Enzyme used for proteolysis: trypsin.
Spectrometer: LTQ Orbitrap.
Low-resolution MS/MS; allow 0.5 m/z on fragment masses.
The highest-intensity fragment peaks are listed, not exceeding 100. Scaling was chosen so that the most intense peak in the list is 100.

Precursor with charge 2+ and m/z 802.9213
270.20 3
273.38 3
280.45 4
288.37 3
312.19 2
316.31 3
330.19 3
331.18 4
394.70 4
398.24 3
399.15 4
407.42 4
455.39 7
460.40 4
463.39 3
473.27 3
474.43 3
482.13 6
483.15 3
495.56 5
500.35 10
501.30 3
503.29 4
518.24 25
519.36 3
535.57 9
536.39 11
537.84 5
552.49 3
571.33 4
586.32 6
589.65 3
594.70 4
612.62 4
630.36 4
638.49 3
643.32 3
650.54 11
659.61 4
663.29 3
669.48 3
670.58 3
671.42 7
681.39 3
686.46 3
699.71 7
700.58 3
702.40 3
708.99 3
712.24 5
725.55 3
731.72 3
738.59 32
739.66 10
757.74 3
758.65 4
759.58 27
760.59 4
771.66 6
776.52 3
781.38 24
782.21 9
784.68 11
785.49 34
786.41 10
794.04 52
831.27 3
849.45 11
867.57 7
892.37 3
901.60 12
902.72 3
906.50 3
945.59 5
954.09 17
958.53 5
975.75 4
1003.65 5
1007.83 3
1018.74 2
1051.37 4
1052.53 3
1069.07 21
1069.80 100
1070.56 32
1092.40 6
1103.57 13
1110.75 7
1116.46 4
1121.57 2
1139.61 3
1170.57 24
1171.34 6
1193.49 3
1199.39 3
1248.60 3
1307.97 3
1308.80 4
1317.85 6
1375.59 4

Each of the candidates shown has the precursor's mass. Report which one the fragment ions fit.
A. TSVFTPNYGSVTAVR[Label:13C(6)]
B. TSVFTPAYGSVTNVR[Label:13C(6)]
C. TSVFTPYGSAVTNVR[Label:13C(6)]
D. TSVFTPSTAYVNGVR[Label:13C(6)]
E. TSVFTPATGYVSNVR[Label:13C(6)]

Best fit: B
Looking at matched b and y ions, we get 10 for A, 17 for B, 13 for C, 11 for D and 11 for E.

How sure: almost certain
Annotated peaks: b3-H2O at 270.20, y2 at 280.45, b3 at 288.37, a4 at 407.42, y4 at 495.56, b5-H2O at 518.24, b5-H2O isotope at 519.36, y10++ at 535.57, b5 at 536.39, y12-H2O++ at 650.54, b7-H2O at 686.46, y7 at 738.59, y7 isotope at 739.66, parent-H2O++ at 794.04, b8-H2O at 849.45, b8 at 867.57, y8 at 901.60, y8 isotope at 902.72, b9-H2O at 906.50, y10 at 1069.80, b11 at 1110.75, y11 at 1170.57, b13-NH3 at 1308.80, y12 at 1317.85